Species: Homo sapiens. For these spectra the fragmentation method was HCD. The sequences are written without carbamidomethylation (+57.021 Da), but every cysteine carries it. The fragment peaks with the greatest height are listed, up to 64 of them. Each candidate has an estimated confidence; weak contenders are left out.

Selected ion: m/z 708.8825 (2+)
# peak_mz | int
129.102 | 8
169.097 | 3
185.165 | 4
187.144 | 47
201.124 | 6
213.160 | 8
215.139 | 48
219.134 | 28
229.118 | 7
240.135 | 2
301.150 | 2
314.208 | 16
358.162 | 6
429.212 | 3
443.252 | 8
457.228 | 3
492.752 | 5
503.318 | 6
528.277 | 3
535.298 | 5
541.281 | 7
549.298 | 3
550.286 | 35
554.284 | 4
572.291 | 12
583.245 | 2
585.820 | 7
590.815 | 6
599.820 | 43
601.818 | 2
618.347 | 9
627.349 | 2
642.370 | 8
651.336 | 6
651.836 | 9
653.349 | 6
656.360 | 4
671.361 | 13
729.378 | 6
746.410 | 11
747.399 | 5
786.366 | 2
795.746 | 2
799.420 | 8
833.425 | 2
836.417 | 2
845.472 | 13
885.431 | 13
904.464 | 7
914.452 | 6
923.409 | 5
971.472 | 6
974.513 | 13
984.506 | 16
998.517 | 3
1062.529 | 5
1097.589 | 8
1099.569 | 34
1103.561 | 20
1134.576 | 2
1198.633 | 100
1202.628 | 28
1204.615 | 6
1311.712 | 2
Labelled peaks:
m/z 219.134: y2 +IS
m/z 503.318: y5 +GKV
m/z 618.347: y6 +D
m/z 746.410: y7 +Q
m/z 845.472: y8 +V
m/z 974.513: y9 +E
m/z 1103.561: y10 +E
m/z 1202.628: y11 +V
m/z 601.818: y11++
m/z 215.139: b2 +TI
m/z 314.208: b3 +V
m/z 443.252: b4 +E
m/z 572.291: b5 +E
m/z 671.361: b6 +V
m/z 799.420: b7 +Q
m/z 914.452: b8 +D
m/z 971.472: b9 +G
m/z 1099.569: b10 +K
m/z 550.286: b10++
m/z 1198.633: b11 +V
m/z 599.820: b11++
m/z 1311.712: b12 +I
m/z 656.360: b12++
m/z 201.124: y2-H2O
m/z 729.378: y7-NH3
m/z 554.284: b5-H2O
m/z 653.349: b6-H2O
m/z 541.281: b10-H2O++
m/z 590.815: b11-H2O++
m/z 187.144: a2
m/z 185.165: int IV-CO
m/z 213.160: int IV
m/z 229.118: int VE
m/z 301.150: int DGK
m/z 358.162: int VEE
m/z 429.212: int QDGK
m/z 457.228: int VEEV
Likeliest peptide: TIVEEVQDGKVIS
Confidence: firm, 99%
Bond coverage: 11 of 12
From protein: Keratin, type I cytoskeletal 17 (KRT17, Q04695)
Residues: 410-422
Neutral mass: 1415.750 Da